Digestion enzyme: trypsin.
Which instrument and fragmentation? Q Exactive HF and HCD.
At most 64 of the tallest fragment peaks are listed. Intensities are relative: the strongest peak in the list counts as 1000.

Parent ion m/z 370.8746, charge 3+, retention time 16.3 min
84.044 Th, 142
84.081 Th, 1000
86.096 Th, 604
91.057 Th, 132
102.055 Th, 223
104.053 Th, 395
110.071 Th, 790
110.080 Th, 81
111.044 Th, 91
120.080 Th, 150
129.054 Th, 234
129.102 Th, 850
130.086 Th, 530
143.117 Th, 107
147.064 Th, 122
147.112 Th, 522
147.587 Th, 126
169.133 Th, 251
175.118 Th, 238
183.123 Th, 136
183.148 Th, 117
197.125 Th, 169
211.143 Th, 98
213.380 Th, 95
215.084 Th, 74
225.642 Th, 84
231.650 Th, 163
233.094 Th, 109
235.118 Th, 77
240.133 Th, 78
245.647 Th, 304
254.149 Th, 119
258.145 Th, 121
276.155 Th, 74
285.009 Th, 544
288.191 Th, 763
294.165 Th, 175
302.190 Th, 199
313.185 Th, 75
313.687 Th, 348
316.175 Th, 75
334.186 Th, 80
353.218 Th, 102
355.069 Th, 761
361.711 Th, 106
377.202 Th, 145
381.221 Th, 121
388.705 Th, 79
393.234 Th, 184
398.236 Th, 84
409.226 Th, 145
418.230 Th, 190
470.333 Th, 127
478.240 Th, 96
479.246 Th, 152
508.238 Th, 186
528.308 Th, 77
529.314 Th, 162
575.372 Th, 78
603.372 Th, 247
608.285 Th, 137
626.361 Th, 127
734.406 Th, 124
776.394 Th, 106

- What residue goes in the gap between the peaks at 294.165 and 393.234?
  The gap equals 99.069 and corresponds to valine (V), which has a residue mass of 99.068.

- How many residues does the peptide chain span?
  Length: 9 residues.

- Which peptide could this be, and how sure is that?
  HRVPIMTEK (prob. 99%)

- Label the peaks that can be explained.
  84.044 Imm-E-H2O
84.081 Imm-K-NH3
86.096 Imm-L/I
102.055 Imm-E
104.053 Imm-M
110.071 Imm-H
129.102 y1-H2O
130.086 y1-NH3
147.112 y1
147.587 b2^2
197.125 b3^2
240.133 y6^3
245.647 b4^2
258.145 y2-H2O
276.155 y2
294.165 b2
302.190 b5^2
377.202 y3
393.234 b3
409.226 y7^2
418.230 b7^2
508.238 y4
575.372 a5
603.372 b5
734.406 b6